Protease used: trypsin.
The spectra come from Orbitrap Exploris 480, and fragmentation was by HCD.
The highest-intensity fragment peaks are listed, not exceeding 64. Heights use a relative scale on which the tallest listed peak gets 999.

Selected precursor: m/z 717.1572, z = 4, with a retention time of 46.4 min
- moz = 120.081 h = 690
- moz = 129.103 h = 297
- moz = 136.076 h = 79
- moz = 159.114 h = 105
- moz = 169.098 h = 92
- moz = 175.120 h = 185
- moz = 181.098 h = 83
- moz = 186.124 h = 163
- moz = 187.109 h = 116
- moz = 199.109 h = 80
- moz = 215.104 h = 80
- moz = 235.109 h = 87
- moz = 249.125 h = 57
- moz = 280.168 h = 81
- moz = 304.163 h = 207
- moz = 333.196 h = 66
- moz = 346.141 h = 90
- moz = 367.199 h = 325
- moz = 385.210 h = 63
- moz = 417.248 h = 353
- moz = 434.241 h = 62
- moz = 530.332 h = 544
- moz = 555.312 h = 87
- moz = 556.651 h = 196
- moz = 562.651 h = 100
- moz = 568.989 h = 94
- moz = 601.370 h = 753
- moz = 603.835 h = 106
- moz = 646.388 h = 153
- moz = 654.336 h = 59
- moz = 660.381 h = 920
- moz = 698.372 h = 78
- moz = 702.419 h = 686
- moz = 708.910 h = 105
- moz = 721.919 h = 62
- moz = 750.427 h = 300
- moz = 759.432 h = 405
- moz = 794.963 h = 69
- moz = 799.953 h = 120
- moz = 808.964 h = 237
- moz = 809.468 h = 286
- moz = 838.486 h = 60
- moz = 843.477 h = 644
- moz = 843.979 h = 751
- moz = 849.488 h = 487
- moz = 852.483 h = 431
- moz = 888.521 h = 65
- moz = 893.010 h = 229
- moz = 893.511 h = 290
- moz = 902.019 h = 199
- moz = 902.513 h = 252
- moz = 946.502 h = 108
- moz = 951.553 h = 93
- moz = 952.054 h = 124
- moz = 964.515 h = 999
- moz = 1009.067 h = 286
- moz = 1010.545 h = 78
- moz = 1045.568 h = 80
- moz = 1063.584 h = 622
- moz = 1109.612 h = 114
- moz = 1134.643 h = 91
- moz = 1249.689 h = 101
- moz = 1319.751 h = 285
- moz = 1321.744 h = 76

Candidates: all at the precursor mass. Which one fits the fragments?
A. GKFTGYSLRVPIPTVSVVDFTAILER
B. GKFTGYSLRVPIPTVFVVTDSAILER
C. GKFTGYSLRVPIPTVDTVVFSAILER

A, i.e. GKFTGYSLRVPIPTVSVVDFTAILER. Tally of matched b and y ions: 26 for A, 19 for B and 20 for C.

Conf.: confident
Annotation:
mz,ion
120.08,imm. F
136.08,imm. Y
159.11,internal VS-CO
169.10,b2-NH3
175.12,y1
181.10,internal PT-H2O
186.12,b2
187.11,internal VS
199.11,internal PT
215.10,internal VD
249.13,internal FT
304.16,y2
333.20,b3
385.21,internal PTVS
417.25,y3
434.24,b4
530.33,y4
555.31,b10++
601.37,y5
603.84,b11++
660.38,b12++
702.42,y6
708.91,b13++
750.43,b14-H2O++
759.43,b14++
808.96,b15++
809.47,b15++ isotope
843.48,b16-H2O++
843.98,b16-H2O++ isotope
849.49,y7
852.48,b16++
893.01,b17-H2O++
893.51,b17-NH3++
902.02,b17++
902.51,b17++ isotope
946.50,y8-H2O
951.55,b18++
952.05,b18++ isotope
964.52,y8
1009.07,b19++
1010.55,b9
1045.57,y9-H2O
1063.58,y9
1109.61,b10
1249.69,y11
1319.75,b12